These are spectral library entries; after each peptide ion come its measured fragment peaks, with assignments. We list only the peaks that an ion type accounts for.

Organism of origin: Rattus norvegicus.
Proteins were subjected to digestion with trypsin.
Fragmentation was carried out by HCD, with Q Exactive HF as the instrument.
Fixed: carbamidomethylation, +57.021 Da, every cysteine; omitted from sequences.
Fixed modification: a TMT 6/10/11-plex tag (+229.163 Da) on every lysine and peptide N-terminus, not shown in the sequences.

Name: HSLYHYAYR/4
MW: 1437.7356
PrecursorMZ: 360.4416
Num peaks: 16
110.072 618 imm H
112.088 60 imm R-NH3
136.076 397 imm Y
158.093 88 y1-NH3
175.119 348 y1
184.119 36 b1++
230.171 999 cleaved tag
338.184 50 y2
355.174 25 y5++
367.231 93 b1
409.221 124 y3
454.263 33 b2
567.349 41 b3
572.282 85 y4
709.345 26 y5
730.405 55 b4
Match confidence: 99%

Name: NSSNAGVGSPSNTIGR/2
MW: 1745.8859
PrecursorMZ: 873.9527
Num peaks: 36
158.093 37 y1-NH3
175.119 199 y1
215.115 42 y2-NH3
230.170 398 cleaved tag
232.141 134 y2
316.220 49 a1
344.214 378 b1
345.223 70 y3
403.251 91 a2
431.244 199 b2
490.280 37 a3
518.277 147 b3
543.290 48 y5-NH3
632.323 219 b4
675.365 71 a5
702.347 51 y15++
703.362 233 b5
727.379 56 y7-NH3
744.400 270 y7
760.379 216 b6
831.451 171 a7
841.442 38 b7-H2O
859.449 401 b7
864.943 390 parent-H2O++
865.442 999 parent-NH3++
888.453 402 y9
916.472 151 b8
975.508 43 a9
987.523 92 y10
1003.502 429 b9
1044.540 215 y11
1115.586 132 y12
1229.625 82 y13
1316.651 120 y14
1402.685 60 b13
1403.688 184 y15
Match confidence: 99%